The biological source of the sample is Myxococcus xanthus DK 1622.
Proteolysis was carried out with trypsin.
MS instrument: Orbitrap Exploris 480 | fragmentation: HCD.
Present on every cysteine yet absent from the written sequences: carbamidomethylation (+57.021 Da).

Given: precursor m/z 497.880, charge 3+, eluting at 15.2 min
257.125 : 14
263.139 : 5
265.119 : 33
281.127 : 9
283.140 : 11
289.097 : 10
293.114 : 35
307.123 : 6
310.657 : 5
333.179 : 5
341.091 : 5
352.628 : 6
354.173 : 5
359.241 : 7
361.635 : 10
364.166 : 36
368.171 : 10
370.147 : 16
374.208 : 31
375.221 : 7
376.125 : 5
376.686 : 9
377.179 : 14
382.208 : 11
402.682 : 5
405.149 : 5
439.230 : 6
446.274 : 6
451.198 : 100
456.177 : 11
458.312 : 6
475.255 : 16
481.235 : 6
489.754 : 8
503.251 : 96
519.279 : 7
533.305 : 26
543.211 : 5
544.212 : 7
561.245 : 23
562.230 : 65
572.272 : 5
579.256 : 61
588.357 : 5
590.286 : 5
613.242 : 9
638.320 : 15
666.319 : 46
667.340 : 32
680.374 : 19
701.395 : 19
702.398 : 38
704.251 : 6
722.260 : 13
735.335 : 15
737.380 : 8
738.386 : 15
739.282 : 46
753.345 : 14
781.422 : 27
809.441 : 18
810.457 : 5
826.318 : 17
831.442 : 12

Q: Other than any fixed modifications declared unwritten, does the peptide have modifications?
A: No, none.

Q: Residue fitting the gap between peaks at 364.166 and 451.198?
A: The gap is 87.032, which matches serine (S), residue mass 87.032.

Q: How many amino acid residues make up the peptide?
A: 12 amino acid residues.

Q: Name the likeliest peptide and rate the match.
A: PIYEYSCQSCGK
Estimated confidence: near certain

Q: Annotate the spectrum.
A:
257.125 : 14 [unassigned]
263.139 : 5 [unassigned]
265.119 : 33 [int(YE-CO)]
281.127 : 9 [y5-H2O 2+]
283.140 : 11 [unassigned]
289.097 : 10 [int(CQ)]
293.114 : 35 [int(YE)]
307.123 : 6 [unassigned]
310.657 : 5 [unassigned]
333.179 : 5 [unassigned]
341.091 : 5 [unassigned]
352.628 : 6 [unassigned]
354.173 : 5 [unassigned]
359.241 : 7 [unassigned]
361.635 : 10 [y6-NH3 2+]
364.166 : 36 [y3]
368.171 : 10 [unassigned]
370.147 : 16 [y6 2+]
374.208 : 31 [b3]
375.221 : 7 [unassigned]
376.125 : 5 [unassigned]
376.686 : 9 [unassigned]
377.179 : 14 [unassigned]
382.208 : 11 [unassigned]
402.682 : 5 [unassigned]
405.149 : 5 [y7-NH3 2+]
439.230 : 6 [unassigned]
446.274 : 6 [unassigned]
451.198 : 100 [y4]
456.177 : 11 [int(YEY)]
458.312 : 6 [unassigned]
475.255 : 16 [a4]
481.235 : 6 [unassigned]
489.754 : 8 [unassigned]
503.251 : 96 [b4]
519.279 : 7 [unassigned]
533.305 : 26 [unassigned]
543.211 : 5 [int(YEYS)]
544.212 : 7 [unassigned]
561.245 : 23 [y5-H2O]
562.230 : 65 [y5-NH3]
572.272 : 5 [unassigned]
579.256 : 61 [y5]
588.357 : 5 [unassigned]
590.286 : 5 [unassigned]
613.242 : 9 [unassigned]
638.320 : 15 [a5]
666.319 : 46 [b5]
667.340 : 32 [unassigned]
680.374 : 19 [unassigned]
701.395 : 19 [unassigned]
702.398 : 38 [unassigned]
704.251 : 6 [unassigned]
722.260 : 13 [y6-NH3]
735.335 : 15 [b6-H2O]
737.380 : 8 [unassigned]
738.386 : 15 [unassigned]
739.282 : 46 [y6]
753.345 : 14 [b6]
781.422 : 27 [unassigned]
809.441 : 18 [unassigned]
810.457 : 5 [unassigned]
826.318 : 17 [y7]
831.442 : 12 [unassigned]
Looks chimeric with: TNTFSAVTR (2+), giving 446.27 y4 | 533.31 y5 | 680.37 y6 | 781.42 y7